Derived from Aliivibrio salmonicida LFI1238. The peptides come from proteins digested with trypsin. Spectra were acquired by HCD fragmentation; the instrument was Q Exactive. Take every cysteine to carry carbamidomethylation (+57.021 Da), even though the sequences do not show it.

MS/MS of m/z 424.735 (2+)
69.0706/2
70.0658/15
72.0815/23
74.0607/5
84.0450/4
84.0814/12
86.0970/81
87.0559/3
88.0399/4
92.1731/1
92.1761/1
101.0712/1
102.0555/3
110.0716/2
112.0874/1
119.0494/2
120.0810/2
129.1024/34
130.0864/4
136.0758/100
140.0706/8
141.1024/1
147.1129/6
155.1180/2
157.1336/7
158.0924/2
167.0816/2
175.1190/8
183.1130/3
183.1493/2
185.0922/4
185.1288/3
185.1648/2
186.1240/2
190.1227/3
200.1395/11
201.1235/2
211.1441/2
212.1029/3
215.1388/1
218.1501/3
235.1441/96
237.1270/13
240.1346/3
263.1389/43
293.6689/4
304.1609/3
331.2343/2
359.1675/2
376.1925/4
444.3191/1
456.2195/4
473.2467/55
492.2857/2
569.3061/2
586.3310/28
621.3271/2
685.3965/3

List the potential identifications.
{"YVLPNSR": "99%"}

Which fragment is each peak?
{"70.0658": "imm(P)", "72.0815": "imm(V)", "86.0970": "imm(L/I)", "87.0559": "imm(N)", "112.0874": "imm(R-NH3)", "136.0758": "imm(Y)", "158.0924": "y1-NH3", "175.1190": "y1", "183.1493": "internal-LP-CO", "211.1441": "internal-LP", "212.1029": "internal-PN", "235.1441": "a2", "237.1270": "y4^2", "263.1389": "b2", "293.6689": "y5^2", "359.1675": "y3-NH3", "376.1925": "y3", "456.2195": "y4-NH3", "473.2467": "y4", "569.3061": "b5-H2O", "586.3310": "y5", "685.3965": "y6"}

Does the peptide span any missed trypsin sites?
No missed cleavages.

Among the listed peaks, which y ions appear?
y1, y3, y4, y5 and y6.

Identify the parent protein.
ATP-dependent Clp protease proteolytic subunit (clpP, B6EHK3), residues 126 to 132.

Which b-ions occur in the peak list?
b2.